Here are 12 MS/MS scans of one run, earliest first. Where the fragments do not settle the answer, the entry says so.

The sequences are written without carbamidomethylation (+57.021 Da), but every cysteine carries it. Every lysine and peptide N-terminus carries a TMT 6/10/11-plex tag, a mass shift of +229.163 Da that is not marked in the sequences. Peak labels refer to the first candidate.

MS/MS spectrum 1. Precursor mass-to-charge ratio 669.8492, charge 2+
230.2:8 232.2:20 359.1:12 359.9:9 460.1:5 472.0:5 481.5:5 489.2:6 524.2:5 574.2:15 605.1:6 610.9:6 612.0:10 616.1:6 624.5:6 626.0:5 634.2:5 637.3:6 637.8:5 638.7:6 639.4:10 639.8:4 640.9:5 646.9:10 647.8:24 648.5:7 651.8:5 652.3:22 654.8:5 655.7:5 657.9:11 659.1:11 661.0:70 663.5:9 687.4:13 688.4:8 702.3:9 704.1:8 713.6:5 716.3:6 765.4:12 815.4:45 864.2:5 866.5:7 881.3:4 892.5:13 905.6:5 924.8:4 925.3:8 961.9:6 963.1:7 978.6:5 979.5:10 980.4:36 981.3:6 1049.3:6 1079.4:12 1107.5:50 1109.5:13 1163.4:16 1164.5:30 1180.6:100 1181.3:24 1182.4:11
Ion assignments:
y2+	232.2
b1+	359.1
b2+	460.1
y4+	524.2
b3+	574.2
y5-H2O+	634.2
y5+	652.3
prec-H2O++	661.0
b4+	687.4
y6+	765.4
b5+	815.4
y8+	980.4
y8+ iso1	981.3
b7+	1107.5
b8+	1164.5
Top candidate: ETNIQYEGR
Confidence: 0.99
Alternative assignments: -
Molecular formula: C54[13C]4H92N15[15N]O20 | Theoretical neutral mass: 1337.6778 Da | Precursor error: +4.5 ppm | Residues whose order the peaks leave open: Y6-E7

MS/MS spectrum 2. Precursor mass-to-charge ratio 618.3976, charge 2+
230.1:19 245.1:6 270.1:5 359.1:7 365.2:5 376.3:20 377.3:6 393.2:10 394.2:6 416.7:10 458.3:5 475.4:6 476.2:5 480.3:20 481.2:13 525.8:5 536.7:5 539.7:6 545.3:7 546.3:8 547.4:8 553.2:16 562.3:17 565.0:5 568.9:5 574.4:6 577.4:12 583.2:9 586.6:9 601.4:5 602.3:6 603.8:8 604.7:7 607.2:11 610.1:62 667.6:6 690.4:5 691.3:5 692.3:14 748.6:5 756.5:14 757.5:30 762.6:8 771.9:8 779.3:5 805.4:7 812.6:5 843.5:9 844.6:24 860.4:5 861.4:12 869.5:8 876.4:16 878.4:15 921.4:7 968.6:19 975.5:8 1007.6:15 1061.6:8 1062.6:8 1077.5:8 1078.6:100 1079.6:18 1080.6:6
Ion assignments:
a1+	365.2
y1+	376.3
y1+ iso1	377.3
b1+	393.2
y2-NH3+	458.3
y2+	475.4
b2+	480.3
y3+	546.3
b3+	577.4
b4+	690.4
y5+	756.5
y6+	843.5
b6+	860.4
Top candidate: YSPLAVK
Confidence: 0.99
Alternative assignments: -
Molecular formula: C53[13C]8H100N10[15N]2O14 | Theoretical neutral mass: 1234.7691 Da | Precursor error: +9.3 ppm | Residues whose order the peaks leave open: none

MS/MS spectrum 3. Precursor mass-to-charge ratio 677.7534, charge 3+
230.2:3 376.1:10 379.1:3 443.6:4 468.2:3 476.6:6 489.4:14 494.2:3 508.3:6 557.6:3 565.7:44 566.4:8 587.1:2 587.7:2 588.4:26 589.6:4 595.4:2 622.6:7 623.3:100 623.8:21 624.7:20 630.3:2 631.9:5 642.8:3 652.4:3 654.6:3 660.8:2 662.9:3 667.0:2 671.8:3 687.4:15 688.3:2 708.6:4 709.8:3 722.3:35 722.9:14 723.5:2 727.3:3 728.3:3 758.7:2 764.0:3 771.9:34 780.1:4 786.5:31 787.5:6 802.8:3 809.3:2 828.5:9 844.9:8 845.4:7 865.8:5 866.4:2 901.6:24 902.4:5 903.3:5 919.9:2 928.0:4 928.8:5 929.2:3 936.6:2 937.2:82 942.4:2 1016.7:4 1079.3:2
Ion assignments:
y1+	376.1
y2+	489.4
b6++	565.7
y3+	588.4
y3+ iso1	589.6
b7++	623.3
y4+	687.4
y4+ iso1	688.3
b9++	722.3
b10++	771.9
y5+	786.5
y5+ iso1	787.5
b11++	828.5
y6+	901.6
y7+	1016.7
Top candidate: IGKEEDDVVVIK
Confidence: 0.99
Alternative assignments: -
Molecular formula: C83[13C]12H162N17[15N]3O27 | Theoretical neutral mass: 2030.2232 Da | Precursor error: +7.5 ppm | Residues whose order the peaks leave open: I1-E5

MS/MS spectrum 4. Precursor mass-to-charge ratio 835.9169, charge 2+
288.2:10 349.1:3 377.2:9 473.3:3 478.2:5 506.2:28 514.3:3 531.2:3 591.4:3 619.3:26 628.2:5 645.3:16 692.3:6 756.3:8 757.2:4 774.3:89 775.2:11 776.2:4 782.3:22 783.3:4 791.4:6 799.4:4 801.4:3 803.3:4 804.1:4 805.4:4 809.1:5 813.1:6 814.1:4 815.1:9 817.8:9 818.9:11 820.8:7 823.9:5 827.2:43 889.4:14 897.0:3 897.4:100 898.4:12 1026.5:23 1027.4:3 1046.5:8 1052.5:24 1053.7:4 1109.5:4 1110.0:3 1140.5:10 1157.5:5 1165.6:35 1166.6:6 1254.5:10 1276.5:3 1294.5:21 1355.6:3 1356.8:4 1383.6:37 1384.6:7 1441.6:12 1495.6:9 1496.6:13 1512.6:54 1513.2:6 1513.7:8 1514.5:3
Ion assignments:
y2+	288.2
b1+	377.2
a2+	478.2
b2+	506.2
y4+	531.2
a3+	591.4
b3+	619.3
y5-NH3+	628.2
y5+	645.3
y6-H2O+	756.3
y6+	774.3
y6+ iso1	775.2
b4+	782.3
b4+ iso1	783.3
prec-H2O++	827.2
y7+	889.4
b5+	897.4
b5+ iso1	898.4
b6+	1026.5
b6+ iso1	1027.4
y8+	1052.5
y8+ iso1	1053.7
b7+	1140.5
y9+	1165.6
y9+ iso1	1166.6
b8+	1254.5
y10-H2O+	1276.5
y10+	1294.5
a9+	1355.6
b9+	1383.6
b9+ iso1	1384.6
b10+	1496.6
Top candidate: FELYDENNELR
Confidence: 0.99
Alternative assignments: -
Molecular formula: C71[13C]4H112N17[15N]O25 | Theoretical neutral mass: 1669.8151 Da | Precursor error: +2.5 ppm | Residues whose order the peaks leave open: none

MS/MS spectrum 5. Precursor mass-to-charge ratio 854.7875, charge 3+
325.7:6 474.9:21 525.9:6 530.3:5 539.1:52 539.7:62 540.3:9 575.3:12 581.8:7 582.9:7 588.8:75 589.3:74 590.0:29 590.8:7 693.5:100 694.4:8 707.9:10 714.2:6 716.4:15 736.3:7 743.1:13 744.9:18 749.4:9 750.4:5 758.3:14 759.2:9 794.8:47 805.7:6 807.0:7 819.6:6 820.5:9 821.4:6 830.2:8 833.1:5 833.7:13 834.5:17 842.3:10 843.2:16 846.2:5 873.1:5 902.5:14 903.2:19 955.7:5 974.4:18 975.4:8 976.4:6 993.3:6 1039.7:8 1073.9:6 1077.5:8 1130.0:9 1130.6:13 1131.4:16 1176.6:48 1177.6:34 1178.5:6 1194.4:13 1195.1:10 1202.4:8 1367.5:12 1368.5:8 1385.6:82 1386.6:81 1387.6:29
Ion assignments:
b4++	325.7
b7++	474.9
b8++	539.7
b9++	588.8
y13++	693.5
b12++	716.4
y14++	743.1
b13++	744.9
b5+	749.4
b5+ iso1	750.4
y6+	758.3
y6+ iso1	759.2
b14++	794.8
b6+	820.5
b6+ iso1	821.4
y7-NH3+	842.3
b15-H2O++	843.2
b16++	902.5
y8+	974.4
y8+ iso1	975.4
b8+	1077.5
b20++	1130.0
y10+	1130.6
b9+	1176.6
b9+ iso1	1177.6
b21++	1194.4
y13+	1385.6
y13+ iso1	1386.6
Top candidate: IHVAVAQEVPGTGVDTPEDLER selected as M+1
Confidence: 0.90
Alternative assignments: -
Molecular formula: C108[13C]4H182N29[15N]O38 | Theoretical neutral mass: 2560.3336 Da | Residues whose order the peaks leave open: I1-A4, P10-T12, D15-T16, P17-L20

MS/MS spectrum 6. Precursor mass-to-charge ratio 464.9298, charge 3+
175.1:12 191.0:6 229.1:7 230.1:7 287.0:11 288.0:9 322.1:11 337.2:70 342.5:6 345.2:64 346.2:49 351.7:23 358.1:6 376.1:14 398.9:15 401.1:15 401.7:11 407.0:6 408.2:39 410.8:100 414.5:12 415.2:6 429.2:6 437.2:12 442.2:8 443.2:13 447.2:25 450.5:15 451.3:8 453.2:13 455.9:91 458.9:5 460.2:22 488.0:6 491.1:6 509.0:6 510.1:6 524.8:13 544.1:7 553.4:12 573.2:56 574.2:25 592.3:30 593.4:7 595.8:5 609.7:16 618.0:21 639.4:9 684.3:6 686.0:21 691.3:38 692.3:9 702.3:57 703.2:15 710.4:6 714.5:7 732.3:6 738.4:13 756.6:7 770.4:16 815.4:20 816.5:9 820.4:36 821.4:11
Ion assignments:
y1+	175.1
y5++ or b1+	287.0
b5-H2O++	337.2
y3+	345.2
y6++	351.7
y7++	401.1
b6++	410.8
y4-H2O+	442.2
y4+	460.2
b3+	491.1
b8++	524.8
b9++	553.4
y5+	573.2
y5+ iso1	574.2
b4+	592.3
b4+ iso1	593.4
b10++	609.7
y6-H2O+	684.3
b5+	691.3
b5+ iso1	692.3
y6+	702.3
y6+ iso1	703.2
b6+	820.4
b6+ iso1	821.4
Top candidate: GGFTVELN(+0.98)GIR
Confidence: 0.99
Alternative assignments: -
Molecular formula: C59[13C]4H102N15[15N]O19 | Theoretical neutral mass: 1391.7612 Da | Precursor error: +4.6 ppm | Residues whose order the peaks leave open: G1-F3

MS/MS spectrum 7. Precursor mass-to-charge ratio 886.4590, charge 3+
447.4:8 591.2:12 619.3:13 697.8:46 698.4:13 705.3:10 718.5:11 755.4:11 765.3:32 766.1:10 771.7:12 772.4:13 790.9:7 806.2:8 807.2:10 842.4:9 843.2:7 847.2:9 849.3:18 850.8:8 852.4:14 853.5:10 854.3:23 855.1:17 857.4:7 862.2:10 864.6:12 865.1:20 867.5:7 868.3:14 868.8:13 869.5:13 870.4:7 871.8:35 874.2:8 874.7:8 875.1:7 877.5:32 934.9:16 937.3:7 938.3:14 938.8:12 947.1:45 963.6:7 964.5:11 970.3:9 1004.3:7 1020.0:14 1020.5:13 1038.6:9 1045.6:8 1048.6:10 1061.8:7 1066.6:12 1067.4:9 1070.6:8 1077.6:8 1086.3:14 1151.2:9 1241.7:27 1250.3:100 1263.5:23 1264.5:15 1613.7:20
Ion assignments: no assignments
Top candidate: unidentified

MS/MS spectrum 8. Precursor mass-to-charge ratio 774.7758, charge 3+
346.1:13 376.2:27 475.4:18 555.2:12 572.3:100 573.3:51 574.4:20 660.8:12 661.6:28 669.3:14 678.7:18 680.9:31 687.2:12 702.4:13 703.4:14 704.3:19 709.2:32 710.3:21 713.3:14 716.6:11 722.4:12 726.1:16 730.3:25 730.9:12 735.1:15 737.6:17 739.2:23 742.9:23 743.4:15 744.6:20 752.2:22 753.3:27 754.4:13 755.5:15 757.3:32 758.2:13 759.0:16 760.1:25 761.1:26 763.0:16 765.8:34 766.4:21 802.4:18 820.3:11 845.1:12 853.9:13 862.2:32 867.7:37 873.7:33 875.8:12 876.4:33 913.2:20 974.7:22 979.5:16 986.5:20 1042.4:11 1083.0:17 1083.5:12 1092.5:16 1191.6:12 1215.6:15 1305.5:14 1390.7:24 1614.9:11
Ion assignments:
y1+	376.2
y2+	475.4
y8++ or y3-NH3+	555.2
y3+	572.3
y10++	669.3
b11++	687.2
b4+	703.4
y4+	709.2
b12++	743.4
y12++	761.1
b5+	802.4
y14++	867.7
b6+	873.7
b14++	876.4
b7+	986.5
Top candidate: N(+0.98)MINVALNNGTLQHPVK
Confidence: 0.65
Alternative assignments: NMIN(+0.98)VALNNGTLQHPVK - 0.30
Positional isomers that this scan does not fully resolve.

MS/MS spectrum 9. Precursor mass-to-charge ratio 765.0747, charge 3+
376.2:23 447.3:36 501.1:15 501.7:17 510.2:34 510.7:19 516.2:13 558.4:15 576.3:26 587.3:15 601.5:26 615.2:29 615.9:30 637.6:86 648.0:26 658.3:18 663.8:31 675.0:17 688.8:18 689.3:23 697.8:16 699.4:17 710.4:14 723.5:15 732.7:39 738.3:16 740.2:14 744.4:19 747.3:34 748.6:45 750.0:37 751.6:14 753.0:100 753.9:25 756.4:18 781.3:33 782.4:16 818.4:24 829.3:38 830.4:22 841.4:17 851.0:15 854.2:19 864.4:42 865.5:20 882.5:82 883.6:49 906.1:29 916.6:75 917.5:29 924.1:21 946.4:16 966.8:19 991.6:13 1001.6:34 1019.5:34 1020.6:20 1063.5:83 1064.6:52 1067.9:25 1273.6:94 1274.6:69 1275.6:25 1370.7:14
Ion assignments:
b7++	510.2
y4+	516.2
y5+	587.3
b9++	615.2
y12++	637.6
y6+	658.3
b10++	689.3
b4+	710.4
b11-H2O++	723.5
b11++	732.7
b5+	781.3
b5+ iso1	782.4
b13++	818.4
b14++	854.2
b6-H2O+	864.4
b6-H2O+ iso1	865.5
b6+	882.5
b6+ iso1	883.6
b16++	946.4
a7+	991.6
b7-H2O+	1001.6
b7+	1019.5
b7+ iso1	1020.6
Top candidate: VFAYATHPIFSGN(+0.98)AANNLR
Confidence: 0.40
Alternative assignments: VFAYATHPIFSGNAANNLR selected as M+1 - 0.30; other - 0.30
The extra dalton could be deamidation or an isotope peak.

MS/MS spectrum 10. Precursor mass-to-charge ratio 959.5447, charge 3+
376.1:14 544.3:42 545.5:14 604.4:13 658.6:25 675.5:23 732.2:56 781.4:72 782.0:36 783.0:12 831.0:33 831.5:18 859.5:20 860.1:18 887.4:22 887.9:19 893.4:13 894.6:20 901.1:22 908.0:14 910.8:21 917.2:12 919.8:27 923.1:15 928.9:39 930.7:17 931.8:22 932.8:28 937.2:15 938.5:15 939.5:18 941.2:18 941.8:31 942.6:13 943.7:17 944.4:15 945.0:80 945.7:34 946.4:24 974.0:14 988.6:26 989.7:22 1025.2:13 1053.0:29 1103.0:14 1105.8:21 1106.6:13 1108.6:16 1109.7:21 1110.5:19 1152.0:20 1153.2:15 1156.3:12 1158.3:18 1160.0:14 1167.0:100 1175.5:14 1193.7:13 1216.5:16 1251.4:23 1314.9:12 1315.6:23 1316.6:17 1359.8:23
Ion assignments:
y1+	376.1
y3+	544.3
y4+	658.6
b8++	675.5
b9++	732.2
b10++	781.4
b11++	831.0
b12++	887.4
b13++	945.0
b14++	988.6
b15++	1053.0
b16++	1109.7
b17++	1167.0
Top candidate: EADKLGYNLVVLDSQNNPAK selected as M+1
Confidence: 0.40
Alternative assignments: EADKLGYNLVVLDSQN(+0.98)NPAK - 0.25; EADKLGYNLVVLDSQ(+0.98)NNPAK - 0.15; EADKLGYNLVVLDSQNN(+0.98)PAK - 0.05

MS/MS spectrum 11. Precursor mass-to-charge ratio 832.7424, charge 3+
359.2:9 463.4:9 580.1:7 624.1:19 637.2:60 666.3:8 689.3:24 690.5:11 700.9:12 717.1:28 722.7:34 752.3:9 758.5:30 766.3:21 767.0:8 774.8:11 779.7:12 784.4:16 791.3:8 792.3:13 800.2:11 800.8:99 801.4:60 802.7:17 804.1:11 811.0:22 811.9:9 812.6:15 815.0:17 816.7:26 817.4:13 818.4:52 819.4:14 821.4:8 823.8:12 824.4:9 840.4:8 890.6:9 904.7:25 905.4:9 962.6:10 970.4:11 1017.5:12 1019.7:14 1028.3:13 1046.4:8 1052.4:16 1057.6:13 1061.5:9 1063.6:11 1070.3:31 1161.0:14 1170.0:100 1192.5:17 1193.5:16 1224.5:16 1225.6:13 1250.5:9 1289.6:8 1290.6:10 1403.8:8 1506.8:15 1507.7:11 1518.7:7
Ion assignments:
y1-NH3+	359.2
y2+	463.4
y9++	637.2
y4+	689.3
y4+ iso1	690.5
b11++	717.1
y11++	722.7
y12++	779.7
b5+	792.3
y5-NH3+	801.4
y5+	818.4
y5+ iso1	819.4
b14++	904.7
y15++	970.4
b16++	1017.5
y16++	1019.7
y7-H2O+	1046.4
b7+	1052.4
y17++	1070.3
b9+	1224.5
b9+ iso1	1225.6
Top candidate: QTVYAFLGDGEMDEPESK with a sodium ion in place of a proton (+21.982 Da); the site is not settled
Confidence: 0.90
Alternative assignments: -

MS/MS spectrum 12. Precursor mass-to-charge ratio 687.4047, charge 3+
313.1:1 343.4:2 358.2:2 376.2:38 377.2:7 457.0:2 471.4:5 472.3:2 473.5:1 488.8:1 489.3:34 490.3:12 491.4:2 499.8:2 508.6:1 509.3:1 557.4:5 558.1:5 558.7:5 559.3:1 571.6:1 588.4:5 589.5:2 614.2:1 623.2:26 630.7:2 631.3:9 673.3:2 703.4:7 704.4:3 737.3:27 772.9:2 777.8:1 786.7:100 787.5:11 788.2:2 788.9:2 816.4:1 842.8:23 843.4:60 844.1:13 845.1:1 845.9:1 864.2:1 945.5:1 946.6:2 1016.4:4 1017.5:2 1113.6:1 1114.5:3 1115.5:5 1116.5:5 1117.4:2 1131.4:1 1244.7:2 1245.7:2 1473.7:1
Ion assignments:
y1-H2O+	358.2
y1+	376.2
y1+ iso1	377.2
y2-H2O+	471.4
y2-H2O+ iso1	472.3
y2+	489.3
y2+ iso1	490.3
b3+	557.4
y3+	588.4
y3+ iso1	589.5
b10++	623.2
y4+	703.4
y4+ iso1	704.4
b12++	737.3
b13++	786.7
b14++	843.4
b8+	1016.4
b8+ iso1	1017.5
Top candidate: LTLN(+0.98)GDTAVELDVLK
Confidence: 0.45
Alternative assignments: other - 0.55

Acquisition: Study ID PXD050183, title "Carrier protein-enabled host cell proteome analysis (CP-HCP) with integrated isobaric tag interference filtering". Sample species: Escherichia coli. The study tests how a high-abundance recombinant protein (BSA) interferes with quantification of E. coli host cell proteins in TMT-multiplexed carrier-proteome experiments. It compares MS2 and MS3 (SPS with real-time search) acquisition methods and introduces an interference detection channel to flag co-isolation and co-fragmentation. Sample details: strain: DH5-alpha; material: cell lysate digest; medium: LB broth. Proteins were digested with trypsin. Spectra were acquired by CID fragmentation; the instrument was Orbitrap Fusion. Fragments were measured at unit resolution, so match them within 0.5 m/z.